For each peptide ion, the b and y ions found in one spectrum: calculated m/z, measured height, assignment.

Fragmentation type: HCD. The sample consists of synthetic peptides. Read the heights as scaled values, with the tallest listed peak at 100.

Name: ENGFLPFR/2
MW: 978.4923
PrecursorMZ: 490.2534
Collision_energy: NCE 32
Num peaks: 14
175.119 13 y1
244.093 3 b2
266.666 1 y4^2
301.114 3 b3
322.187 4 y2
340.200 1 y5^2
419.240 100 y3
425.732 1 y7^2
448.183 1 b4
532.324 34 y4
561.267 1 b5
679.393 7 y5
736.414 21 y6
850.457 2 y7

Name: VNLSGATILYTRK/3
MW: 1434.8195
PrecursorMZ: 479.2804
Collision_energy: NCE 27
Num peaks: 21
147.113 6 y1
214.119 47 b2
303.214 2 y2
327.203 6 b3
340.708 6 y5^2
397.250 3 y6^2
404.262 8 y3
447.774 6 y7^2
483.293 4 y8^2
511.803 49 y9^2
555.319 76 y10^2
567.325 32 y4
611.861 100 y11^2
643.341 4 b7
668.883 70 y12^2
680.409 38 y5
793.493 15 y6
894.541 13 y7
965.578 3 y8
1022.599 11 y9
1109.631 12 y10

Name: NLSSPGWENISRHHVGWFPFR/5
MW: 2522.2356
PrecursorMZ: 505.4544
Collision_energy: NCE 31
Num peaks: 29
175.119 25 y1
210.124 27 y3^2
228.134 35 b2
283.658 2 y4^2
315.166 5 b3
322.187 20 y2
419.240 100 y3
523.272 9 y8^2
539.262 7 b14^3
551.623 9 y13^3
556.273 2 b6
566.309 16 y4
591.801 4 y9^2
594.638 25 y14^3
656.664 13 y15^3
669.852 4 y10^2
675.671 21 y16^3
708.022 15 y17^3
713.368 14 y11^2
752.388 7 y5
769.910 11 y12^2
808.390 3 b14^2
809.409 58 y6
826.931 17 y13^2
857.924 6 b15^2
891.453 13 y14^2
908.478 15 y7
1013.003 4 y16^2
1045.537 2 y8

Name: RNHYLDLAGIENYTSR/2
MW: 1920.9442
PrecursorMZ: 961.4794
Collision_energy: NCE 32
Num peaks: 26
175.119 22 y1
271.151 10 b2
363.199 5 y3
408.210 4 b3
520.767 8 b9^2
526.262 6 y4
640.305 24 y5
641.831 10 b11^2
684.358 9 b5
698.852 7 b12^2
799.385 100 b6
883.429 4 y15^2
912.469 7 b7
939.453 28 y8
983.506 9 b8
1010.490 9 y9
1040.527 8 b9
1123.574 88 y10
1153.611 5 b10
1238.601 13 y11
1282.654 13 b11
1351.685 7 y12
1396.697 5 b12
1514.749 9 y13
1651.807 5 y14
1765.850 9 y15

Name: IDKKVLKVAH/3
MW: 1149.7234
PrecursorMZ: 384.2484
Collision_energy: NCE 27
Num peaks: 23
156.077 32 y1
227.114 13 y2
227.642 1 y4^2
229.118 10 b2
284.184 3 y5^2
292.692 1 b5^2
326.182 11 y3
333.719 2 y6^2
349.234 1 b6^2
357.213 1 b3
397.766 12 y7^2
413.281 3 b7^2
454.277 14 y4
461.813 49 y8^2
462.816 3 b8^2
485.308 2 b4
498.334 3 b9^2
519.327 100 y9^2
567.361 14 y5
584.377 8 b5
666.430 14 y6
697.461 1 b6
794.525 11 y7

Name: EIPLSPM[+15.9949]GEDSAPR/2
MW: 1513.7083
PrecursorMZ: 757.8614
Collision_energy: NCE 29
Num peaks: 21
175.119 1 y1
243.134 6 b2
272.172 4 y2
340.187 3 b3
430.241 8 y4
439.687 2 y8^2
453.271 1 b4
488.214 32 y9^2
531.730 24 y10^2
540.303 2 b5
545.268 3 y5
588.272 1 y11^2
636.798 100 y12^2
674.310 1 y6
693.340 1 y13^2
731.332 7 y7
878.367 3 y8
975.420 43 y9
1062.452 23 y10
1175.536 4 y11
1272.589 11 y12

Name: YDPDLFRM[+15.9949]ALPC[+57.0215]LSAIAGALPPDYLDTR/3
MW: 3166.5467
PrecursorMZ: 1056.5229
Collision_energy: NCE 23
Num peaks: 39
175.119 1 y1
276.167 5 y2
279.098 1 b2
391.194 1 y3
488.740 16 y8^2
545.282 1 y9^2
604.261 1 b5
619.797 1 b10^2
667.341 3 y5
748.339 1 b12^2
782.368 1 y6
804.881 3 b13^2
848.397 3 b14^2
879.421 3 y7
883.916 9 b15^2
940.458 9 b16^2
965.491 2 y18^2
975.976 9 b17^2
976.473 100 y8
1004.487 10 b18^2
1040.005 18 b19^2
1054.466 1 b8
1057.551 6 y20^2
1089.557 13 y9
1096.548 9 b20^2
1125.503 2 b9
1145.074 1 b21^2
1160.595 6 y10
1193.600 1 b22^2
1217.616 23 y11
1238.587 22 b10
1288.653 12 y12
1401.737 3 y13
1472.774 1 y14
1495.671 1 b12
1559.806 1 y15
1608.755 1 b13
1695.787 1 b14
1766.824 1 b15

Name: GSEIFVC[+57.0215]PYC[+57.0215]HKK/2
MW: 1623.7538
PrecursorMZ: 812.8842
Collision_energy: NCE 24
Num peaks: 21
145.061 3 b2
147.113 5 y1
274.103 38 b3
275.208 7 y2
387.187 29 b4
412.267 8 y3
496.726 6 y7^2
534.256 32 b5
546.260 8 y8^2
572.297 12 y4
619.794 34 y9^2
633.324 24 b6
676.336 33 y10^2
740.857 11 y11^2
793.355 17 b7
832.413 81 y6
992.444 100 y7
1091.512 56 y8
1238.581 76 y9
1350.561 5 b11
1351.665 7 y10

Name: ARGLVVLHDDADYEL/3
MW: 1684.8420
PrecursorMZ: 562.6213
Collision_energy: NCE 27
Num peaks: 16
132.102 20 y1
261.145 2 y2
398.251 1 b4
423.769 3 b8^2
481.283 4 b9^2
497.319 2 b5
538.796 8 b10^2
574.315 8 b11^2
596.388 4 b6
631.828 100 b12^2
709.472 5 b7
713.360 42 b13^2
777.881 61 b14^2
846.531 2 b8
961.558 1 b9
1262.649 1 b12

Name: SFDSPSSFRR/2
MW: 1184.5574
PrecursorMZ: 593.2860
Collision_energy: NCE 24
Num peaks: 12
175.119 5 y1
235.108 4 b2
350.135 4 b3
375.206 5 y6^2
418.722 100 y7^2
437.167 2 b4
476.236 6 y8^2
549.770 1 y9^2
749.405 2 y6
836.437 1 y7
951.464 2 y8
1011.453 3 b9

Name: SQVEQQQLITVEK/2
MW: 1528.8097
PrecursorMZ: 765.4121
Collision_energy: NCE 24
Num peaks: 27
147.113 7 y1
216.098 100 b2
276.155 23 y2
315.166 39 b3
375.224 15 y3
444.209 17 b4
476.271 64 y4
479.782 1 y8^2
543.811 5 y9^2
572.267 7 b5
589.356 19 y5
608.333 2 y10^2
657.867 18 y11^2
700.326 7 b6
702.440 14 y6
721.896 2 y12^2
828.385 5 b7
830.498 18 y7
941.469 6 b8
958.557 22 y8
1054.553 10 b9
1086.615 26 y9
1155.600 2 b10
1215.658 41 y10
1254.669 1 b11
1314.726 28 y11
1383.711 1 b12